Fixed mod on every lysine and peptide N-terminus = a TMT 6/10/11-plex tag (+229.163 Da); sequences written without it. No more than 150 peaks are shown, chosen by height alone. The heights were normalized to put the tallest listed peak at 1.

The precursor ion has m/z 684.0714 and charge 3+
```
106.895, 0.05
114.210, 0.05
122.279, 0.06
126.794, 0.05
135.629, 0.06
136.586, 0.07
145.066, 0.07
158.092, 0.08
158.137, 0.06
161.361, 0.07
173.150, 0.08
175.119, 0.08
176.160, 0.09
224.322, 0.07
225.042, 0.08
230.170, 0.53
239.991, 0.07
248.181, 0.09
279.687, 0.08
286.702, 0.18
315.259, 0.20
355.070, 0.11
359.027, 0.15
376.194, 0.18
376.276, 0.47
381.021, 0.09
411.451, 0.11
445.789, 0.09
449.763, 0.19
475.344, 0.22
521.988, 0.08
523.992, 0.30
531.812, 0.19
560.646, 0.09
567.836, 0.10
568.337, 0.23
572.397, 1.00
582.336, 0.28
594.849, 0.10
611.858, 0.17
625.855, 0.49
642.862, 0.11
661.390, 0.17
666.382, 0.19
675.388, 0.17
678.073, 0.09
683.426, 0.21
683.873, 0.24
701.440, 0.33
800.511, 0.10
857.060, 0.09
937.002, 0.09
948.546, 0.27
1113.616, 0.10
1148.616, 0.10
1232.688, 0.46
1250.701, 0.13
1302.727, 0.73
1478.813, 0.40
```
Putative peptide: KETTSGTSVEPVK, 0.99
Mods: only the fixed ones | Precursor error: -0.1 ppm | Matched intensity: 50% | Cleavages seen: 7 of 12 | Observed mass: 2049.192 Da | Stretches of unproven order: K1-G6
Annotated peaks:
y(1)	376.276
y(2)	475.344
y(3)	572.397
y(3)++	286.702
y(4)	701.440
y(5)	800.511
b(6)++	531.812
b(7)++	582.336
b(8)	1250.701
b(8)++	625.855
b(9)++	675.388
b(10)	1478.813
y(4)-H2O	683.426
b(8)-H2O	1232.688
b(9)-H2O++	666.382
precursor-H2O+++	678.073
whole tag	230.170

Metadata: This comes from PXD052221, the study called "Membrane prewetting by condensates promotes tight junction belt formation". Taxon: Canis lupus familiaris. APEX2 biotin-phenol labelling, SP3 digestion with trypsin, TMT10plex labelling, high-pH fractionation into 6 fractions, nanoLC on Orbitrap Fusion Lumos, data-dependent acquisition. Conditions of this sample: strain: MDCK-II. The digestion used trypsin. MS used: Orbitrap Fusion Lumos.